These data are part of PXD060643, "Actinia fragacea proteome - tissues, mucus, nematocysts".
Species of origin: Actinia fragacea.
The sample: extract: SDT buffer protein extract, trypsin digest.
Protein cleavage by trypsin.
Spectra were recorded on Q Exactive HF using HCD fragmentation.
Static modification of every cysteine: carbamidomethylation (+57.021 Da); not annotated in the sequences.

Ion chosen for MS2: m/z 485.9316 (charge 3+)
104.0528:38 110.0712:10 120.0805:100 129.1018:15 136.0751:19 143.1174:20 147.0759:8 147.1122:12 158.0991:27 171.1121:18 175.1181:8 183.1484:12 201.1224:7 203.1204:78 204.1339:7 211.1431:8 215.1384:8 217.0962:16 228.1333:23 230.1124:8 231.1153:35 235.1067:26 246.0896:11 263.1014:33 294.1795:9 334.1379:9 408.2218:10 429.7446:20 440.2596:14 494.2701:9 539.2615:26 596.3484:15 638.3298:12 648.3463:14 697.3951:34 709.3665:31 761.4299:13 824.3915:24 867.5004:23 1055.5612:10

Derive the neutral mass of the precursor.
By the relation M = (m/z − 1.00728) × 3, M is 1454.773 Da.

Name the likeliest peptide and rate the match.
MVVAGMGITGVHVGK (0.99)

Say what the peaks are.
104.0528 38 imm(M)
110.0712 10 imm(H)
120.0805 100 ?
129.1018 15 y1-H2O
136.0751 19 ?
143.1174 20 ?
147.0759 8 ?
147.1122 12 y1
158.0991 27 ?
171.1121 18 ?
175.1181 8 ?
183.1484 12 ?
201.1224 7 ?
203.1204 78 a2
204.1339 7 y2
211.1431 8 ?
215.1384 8 ?
217.0962 16 ?
228.1333 23 internal-VAG
230.1124 8 ?
231.1153 35 b2
235.1067 26 ?
246.0896 11 internal-GMG
263.1014 33 ?
294.1795 9 ?
334.1379 9 ?
408.2218 10 ?
429.7446 20 ?
440.2596 14 y4
494.2701 9 ?
539.2615 26 ?
596.3484 15 y6
638.3298 12 ?
648.3463 14 ?
697.3951 34 y7
709.3665 31 ?
761.4299 13 ?
824.3915 24 ?
867.5004 23 y9
1055.5612 10 y11

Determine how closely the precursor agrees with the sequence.
The calculated m/z comes out at 485.9319, for an error of -0.6 ppm.

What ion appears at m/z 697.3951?
m/z 697.3951 is y7: the last 7 residues (TGVHVGK), charge 1+.

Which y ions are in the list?
y1, y2, y4, y6, y7, y9 and y11.

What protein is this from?
Cytochrome b-c1 complex subunit Rieske, mitochondrial (LOC116300614, A0A6P8IF78, Actinia tenebrosa), residues 112 to 126.